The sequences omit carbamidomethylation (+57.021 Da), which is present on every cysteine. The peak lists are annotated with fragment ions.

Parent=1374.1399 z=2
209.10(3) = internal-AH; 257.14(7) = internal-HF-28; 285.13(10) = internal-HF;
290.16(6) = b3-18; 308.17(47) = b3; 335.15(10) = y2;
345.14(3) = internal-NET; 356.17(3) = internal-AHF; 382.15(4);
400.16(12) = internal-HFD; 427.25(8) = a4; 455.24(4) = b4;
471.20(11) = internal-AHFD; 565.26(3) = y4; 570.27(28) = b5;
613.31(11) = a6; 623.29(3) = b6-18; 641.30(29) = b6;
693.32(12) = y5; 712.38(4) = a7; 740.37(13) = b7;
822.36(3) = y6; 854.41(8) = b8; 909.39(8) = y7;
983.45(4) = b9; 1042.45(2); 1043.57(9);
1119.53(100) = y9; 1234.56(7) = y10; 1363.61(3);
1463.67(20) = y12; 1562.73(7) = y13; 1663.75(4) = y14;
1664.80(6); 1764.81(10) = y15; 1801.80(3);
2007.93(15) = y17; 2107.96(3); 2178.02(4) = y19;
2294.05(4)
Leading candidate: VAHFDAVNETTVTQDPISEQMVCR
Certainty: 0.99
Close rivals: n/a
Chemical formula: C115H183N33O41S2; Calculated mass: 2746.2691 Da; Backbone bonds with an ion: 17 of 23; Neutral mass: 2746.265 Da; Residues whose order the peaks leave open: V1-H3, T13-Q14, P16-I17, M21-V22, C23-R24

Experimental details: Sample origin: Leishmania mexicana MHOM/GT/2001/U1103. Conditions of this sample: strain: MHOM/GT/2001/U1103 Cas9 T7; material: flagellar skeletons (axonemes) of promastigotes; genotype: parental (Cas9 T7); extract: detergent- and salt-insoluble flagellar skeleton fraction. Protease for the digest: trypsin. For these measurements the instrument was Q Exactive and fragmentation was done by HCD.